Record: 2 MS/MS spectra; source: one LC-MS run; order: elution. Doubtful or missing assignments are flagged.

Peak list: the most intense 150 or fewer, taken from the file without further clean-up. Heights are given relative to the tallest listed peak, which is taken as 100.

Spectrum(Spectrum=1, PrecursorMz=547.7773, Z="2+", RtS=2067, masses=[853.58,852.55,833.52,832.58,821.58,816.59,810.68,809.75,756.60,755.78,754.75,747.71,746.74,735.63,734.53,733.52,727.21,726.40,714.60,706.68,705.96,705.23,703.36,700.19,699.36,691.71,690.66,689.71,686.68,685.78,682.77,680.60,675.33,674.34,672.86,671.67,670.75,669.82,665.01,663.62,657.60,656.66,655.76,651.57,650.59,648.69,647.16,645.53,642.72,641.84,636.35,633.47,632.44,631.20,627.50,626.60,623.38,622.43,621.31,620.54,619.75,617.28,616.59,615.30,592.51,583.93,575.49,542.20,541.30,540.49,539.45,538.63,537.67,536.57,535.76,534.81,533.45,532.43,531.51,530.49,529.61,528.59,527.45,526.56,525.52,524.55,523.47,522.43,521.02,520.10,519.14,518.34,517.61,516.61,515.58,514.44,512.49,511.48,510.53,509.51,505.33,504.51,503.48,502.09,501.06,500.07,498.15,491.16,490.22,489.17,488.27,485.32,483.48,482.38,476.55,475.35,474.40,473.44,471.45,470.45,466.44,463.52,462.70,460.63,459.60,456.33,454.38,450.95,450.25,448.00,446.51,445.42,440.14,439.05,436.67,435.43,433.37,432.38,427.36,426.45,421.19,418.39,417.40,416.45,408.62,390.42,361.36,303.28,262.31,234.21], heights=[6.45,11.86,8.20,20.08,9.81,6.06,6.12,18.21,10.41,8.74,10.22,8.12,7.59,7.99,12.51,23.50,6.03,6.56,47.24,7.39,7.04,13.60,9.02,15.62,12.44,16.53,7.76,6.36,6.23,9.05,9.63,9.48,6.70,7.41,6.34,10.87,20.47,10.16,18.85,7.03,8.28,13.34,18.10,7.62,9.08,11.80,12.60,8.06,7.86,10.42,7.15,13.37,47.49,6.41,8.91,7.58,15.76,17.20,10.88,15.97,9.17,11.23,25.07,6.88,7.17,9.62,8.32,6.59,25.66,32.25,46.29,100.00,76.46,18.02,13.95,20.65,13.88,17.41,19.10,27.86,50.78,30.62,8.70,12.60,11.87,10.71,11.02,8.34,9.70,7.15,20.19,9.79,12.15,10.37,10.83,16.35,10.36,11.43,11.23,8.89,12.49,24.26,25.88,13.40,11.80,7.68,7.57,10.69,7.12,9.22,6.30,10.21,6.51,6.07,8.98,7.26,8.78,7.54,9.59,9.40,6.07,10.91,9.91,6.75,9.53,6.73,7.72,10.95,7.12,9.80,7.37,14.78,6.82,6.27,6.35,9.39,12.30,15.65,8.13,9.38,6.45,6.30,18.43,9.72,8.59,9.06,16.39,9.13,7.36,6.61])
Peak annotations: nothing assigned
Putative IDs: none found

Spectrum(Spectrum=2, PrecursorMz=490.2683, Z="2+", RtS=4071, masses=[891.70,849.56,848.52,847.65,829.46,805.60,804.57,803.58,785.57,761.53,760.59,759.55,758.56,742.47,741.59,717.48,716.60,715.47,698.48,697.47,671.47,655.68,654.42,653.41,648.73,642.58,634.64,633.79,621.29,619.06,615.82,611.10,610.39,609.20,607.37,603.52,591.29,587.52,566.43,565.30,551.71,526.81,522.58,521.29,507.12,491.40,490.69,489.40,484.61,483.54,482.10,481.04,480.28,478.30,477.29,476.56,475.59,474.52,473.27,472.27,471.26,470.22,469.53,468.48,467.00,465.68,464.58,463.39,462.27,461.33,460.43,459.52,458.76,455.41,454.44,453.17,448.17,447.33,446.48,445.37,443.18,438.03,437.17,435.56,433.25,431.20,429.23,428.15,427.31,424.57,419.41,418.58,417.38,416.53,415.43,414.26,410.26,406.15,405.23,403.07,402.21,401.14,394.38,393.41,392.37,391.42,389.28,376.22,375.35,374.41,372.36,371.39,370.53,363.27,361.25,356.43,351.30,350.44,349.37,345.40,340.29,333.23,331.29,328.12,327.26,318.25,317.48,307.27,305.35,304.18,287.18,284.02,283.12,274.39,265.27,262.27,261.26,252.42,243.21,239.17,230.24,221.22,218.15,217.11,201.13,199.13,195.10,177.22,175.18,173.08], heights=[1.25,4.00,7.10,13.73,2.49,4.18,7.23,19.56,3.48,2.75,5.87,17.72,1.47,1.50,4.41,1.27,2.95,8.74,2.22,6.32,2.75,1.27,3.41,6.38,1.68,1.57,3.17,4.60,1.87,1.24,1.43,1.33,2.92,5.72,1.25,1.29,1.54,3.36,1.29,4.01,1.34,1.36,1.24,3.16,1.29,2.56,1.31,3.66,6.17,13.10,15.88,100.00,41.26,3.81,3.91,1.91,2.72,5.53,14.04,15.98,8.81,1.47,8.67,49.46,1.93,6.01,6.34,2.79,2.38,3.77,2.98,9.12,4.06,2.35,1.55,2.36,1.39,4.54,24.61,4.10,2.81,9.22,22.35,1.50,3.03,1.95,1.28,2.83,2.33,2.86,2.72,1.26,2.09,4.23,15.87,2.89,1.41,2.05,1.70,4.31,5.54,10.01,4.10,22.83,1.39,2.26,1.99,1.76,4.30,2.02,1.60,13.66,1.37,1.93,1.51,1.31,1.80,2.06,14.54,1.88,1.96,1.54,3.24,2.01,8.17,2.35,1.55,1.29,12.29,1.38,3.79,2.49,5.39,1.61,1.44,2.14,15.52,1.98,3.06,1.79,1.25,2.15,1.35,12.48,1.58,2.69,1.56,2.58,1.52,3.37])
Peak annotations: nothing assigned
Putative IDs: no peptide assigned

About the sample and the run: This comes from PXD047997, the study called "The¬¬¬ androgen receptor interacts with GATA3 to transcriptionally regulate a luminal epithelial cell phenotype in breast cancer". This one is from Homo sapiens. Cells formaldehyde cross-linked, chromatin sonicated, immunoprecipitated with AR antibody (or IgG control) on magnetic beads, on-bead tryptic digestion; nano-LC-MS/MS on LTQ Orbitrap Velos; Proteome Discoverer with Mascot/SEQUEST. Experimental condition: material: breast cancer cell line chromatin; extract: chromatin immunoprecipitation (RIME). The proteins were cleaved with trypsin. Setup: LTQ Orbitrap Velos, CID. MS2 resolution: low (0.5 m/z tolerance).